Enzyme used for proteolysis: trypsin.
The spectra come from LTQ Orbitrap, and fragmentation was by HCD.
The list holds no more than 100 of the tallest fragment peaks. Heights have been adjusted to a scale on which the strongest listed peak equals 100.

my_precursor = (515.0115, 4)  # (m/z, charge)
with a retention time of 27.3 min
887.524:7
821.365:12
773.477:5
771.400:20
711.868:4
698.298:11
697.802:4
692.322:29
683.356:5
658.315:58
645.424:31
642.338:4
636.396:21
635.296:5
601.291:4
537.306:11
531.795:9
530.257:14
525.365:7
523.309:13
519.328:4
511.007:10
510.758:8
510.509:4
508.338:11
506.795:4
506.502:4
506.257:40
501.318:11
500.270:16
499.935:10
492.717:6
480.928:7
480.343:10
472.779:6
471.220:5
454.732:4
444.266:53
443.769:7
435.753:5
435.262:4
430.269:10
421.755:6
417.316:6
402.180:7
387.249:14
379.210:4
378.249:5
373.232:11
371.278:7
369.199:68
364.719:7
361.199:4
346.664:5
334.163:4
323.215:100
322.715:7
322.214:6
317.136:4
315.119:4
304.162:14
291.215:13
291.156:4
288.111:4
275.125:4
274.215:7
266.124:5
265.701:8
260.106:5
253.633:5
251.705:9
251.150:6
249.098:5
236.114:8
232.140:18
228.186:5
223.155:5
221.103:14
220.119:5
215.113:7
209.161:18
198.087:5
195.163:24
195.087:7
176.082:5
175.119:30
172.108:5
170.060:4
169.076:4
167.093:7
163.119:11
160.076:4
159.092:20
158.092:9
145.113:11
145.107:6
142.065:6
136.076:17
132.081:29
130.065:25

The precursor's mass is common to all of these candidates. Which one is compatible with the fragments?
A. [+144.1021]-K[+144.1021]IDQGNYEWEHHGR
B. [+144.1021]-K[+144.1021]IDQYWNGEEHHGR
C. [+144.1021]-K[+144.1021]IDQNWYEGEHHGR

Answer: C

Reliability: near certain, 99%
What each peak is:
| m/z | ion |
|---|---|
| 175.119 | y1 |
| 232.140 | y2 |
| 369.199 | y3 |
| 506.257 | y4 |
| 253.633 | y4^2+ |
| 635.296 | y5 |
| 692.322 | y6 |
| 346.664 | y6^2+ |
| 821.365 | y7 |
| 492.717 | y8^2+ |
| 209.161 | b1^2+ |
| 265.701 | b2^2+ |
| 645.424 | b3 |
| 323.215 | b3^2+ |
| 773.477 | b4 |
| 387.249 | b4^2+ |
| 887.524 | b5 |
| 444.266 | b5^2+ |
| 537.306 | b6^2+ |
| 683.356 | b8^2+ |
| 711.868 | b9^2+ |
| 158.092 | y1-NH3 |
| 215.113 | y2-NH3 |
| 402.180 | y7-H2O^2+ |
| 697.802 | y11-H2O^2+ |
| 698.298 | y11-NH3^2+ |
| 435.262 | b5-H2O^2+ |
| 435.753 | b5-NH3^2+ |
| 510.509 | parent-H2O^4+ |
| 510.758 | parent-NH3^4+ |
| 167.093 | int(HG-CO) |
| 195.087 | int(HG) |
| 275.125 | int(HH) |
| 471.220 | int(IDQN) |
| 136.076 | Y immonium |
| 159.092 | W immonium |
| 511.007 | parent-NH3^4+ 13C |